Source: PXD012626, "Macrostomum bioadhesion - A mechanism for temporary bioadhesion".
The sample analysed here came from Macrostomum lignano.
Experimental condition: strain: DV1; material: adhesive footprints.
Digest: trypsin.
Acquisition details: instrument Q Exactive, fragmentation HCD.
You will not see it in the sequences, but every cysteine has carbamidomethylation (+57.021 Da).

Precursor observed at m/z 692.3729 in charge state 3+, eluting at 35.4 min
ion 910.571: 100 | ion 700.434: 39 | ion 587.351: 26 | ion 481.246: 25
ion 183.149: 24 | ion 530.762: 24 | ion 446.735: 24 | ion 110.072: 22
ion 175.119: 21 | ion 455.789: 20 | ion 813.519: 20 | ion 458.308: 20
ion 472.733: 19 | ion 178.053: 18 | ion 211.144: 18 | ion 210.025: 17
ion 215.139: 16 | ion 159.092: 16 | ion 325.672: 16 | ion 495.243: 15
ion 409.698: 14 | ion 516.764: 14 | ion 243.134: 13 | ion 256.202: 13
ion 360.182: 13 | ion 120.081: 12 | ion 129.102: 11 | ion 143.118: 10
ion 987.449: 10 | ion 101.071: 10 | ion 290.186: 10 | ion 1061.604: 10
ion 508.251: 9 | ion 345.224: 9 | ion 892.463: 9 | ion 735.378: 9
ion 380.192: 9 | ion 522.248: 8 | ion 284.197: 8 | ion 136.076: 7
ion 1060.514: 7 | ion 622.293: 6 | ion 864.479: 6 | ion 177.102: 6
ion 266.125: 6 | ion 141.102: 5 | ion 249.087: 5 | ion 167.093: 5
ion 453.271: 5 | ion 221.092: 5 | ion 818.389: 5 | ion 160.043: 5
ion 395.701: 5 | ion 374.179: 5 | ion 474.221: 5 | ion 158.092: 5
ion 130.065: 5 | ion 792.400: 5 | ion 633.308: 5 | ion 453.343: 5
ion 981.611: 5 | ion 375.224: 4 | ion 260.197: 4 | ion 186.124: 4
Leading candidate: unidentified
Precursor neutral mass: 2074.097 Da